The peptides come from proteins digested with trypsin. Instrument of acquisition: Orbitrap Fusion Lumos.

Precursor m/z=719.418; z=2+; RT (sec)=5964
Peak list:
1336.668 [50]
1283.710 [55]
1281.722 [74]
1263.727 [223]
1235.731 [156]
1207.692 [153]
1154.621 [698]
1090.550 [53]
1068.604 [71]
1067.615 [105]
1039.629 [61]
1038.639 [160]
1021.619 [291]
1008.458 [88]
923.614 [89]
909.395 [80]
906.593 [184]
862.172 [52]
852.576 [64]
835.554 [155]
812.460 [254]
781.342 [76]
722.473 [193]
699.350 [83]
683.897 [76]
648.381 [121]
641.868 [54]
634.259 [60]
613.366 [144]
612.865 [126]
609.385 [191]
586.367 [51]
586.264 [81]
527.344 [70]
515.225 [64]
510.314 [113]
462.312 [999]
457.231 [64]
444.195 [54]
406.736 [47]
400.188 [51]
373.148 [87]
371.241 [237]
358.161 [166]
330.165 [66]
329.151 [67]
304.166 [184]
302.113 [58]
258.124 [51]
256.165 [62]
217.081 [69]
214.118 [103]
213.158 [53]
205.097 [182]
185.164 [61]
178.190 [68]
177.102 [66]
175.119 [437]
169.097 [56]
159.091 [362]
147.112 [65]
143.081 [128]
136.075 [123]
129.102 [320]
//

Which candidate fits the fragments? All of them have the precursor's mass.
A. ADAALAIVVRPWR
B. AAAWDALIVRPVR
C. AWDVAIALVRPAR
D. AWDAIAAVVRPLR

Candidate B. Count the b and y ions that match: 4 for A, 17 for B, 5 for C and 7 for D.

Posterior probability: 99%
Fragment matches:
175.119  y_1 +R
371.241  y_3 +PV
527.344  y_4 +R
852.576  y_7 +LIV
923.614  y_8 +A
462.312  y_8++
1038.639  y_9 +D
612.865  y_10++ +W
648.381  y_11++ +A
683.897  y_12++ +A
143.081  b_2 +AA
214.118  b_3 +A
515.225  b_5 +WD
586.264  b_6 +A
699.350  b_7 +L
1067.615  b_10 +IVR
1263.727  b_12 +PV
510.314  y_4-NH3
609.385  y_5-NH3
722.473  y_6-NH3
835.554  y_7-NH3
906.593  y_8-NH3
1021.619  y_9-NH3
1207.692  y_10-NH3
1235.731  a_12
185.164  int(IV-CO)
213.158  int(IV)
258.124  int(AW)
302.113  int(WD)
373.148  int(AWD)
159.091  imm. W
613.366  y_10++ iso1